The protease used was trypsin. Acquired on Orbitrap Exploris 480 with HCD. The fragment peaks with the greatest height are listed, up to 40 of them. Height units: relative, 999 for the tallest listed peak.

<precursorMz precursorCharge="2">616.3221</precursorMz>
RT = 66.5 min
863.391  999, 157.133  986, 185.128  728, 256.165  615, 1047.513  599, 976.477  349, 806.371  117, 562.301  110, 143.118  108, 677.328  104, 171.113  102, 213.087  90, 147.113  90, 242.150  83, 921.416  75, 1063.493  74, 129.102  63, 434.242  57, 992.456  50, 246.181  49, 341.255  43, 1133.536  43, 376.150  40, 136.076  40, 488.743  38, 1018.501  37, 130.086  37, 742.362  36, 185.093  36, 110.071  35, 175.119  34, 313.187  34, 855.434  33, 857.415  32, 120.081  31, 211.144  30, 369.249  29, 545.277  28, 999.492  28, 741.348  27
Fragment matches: 147.113 y1 +K, 246.181 y2 +V, 434.242 y4 +GM, 562.301 y5 +Q, 677.328 y6 +D, 806.371 y7 +E, 863.391 y8 +G, 976.477 y9 +L, 488.743 y9^2, 1047.513 y10 +A, 185.128 b2 +AI, 256.165 b3 +A, 369.249 b4 +L, 129.102 y1-H2O, 130.086 y1-NH3, 545.277 y5-NH3, 157.133 a2, 341.255 a4
Proposed sequence: AIALGEDQGMVK
Confidence in the match: 99%
Modified residues: none; Chemical formula: C52H90N14O18S; Monoisotopic mass: 1230.6278 Da; Error: +1.5 ppm; Intensity explained: 82%; Bonds covered: 9 of 11; Measured neutral mass: 1230.630 Da; Stretches of unproven order: A1-I2, G9-M10
Apparently also in the isolation window: AVAAGMNPM(+15.99)DLK (2+), giving 171.113 b2, 242.150 b3, 313.187 b4, 921.416 y8, 992.456 y9, 1063.493 y10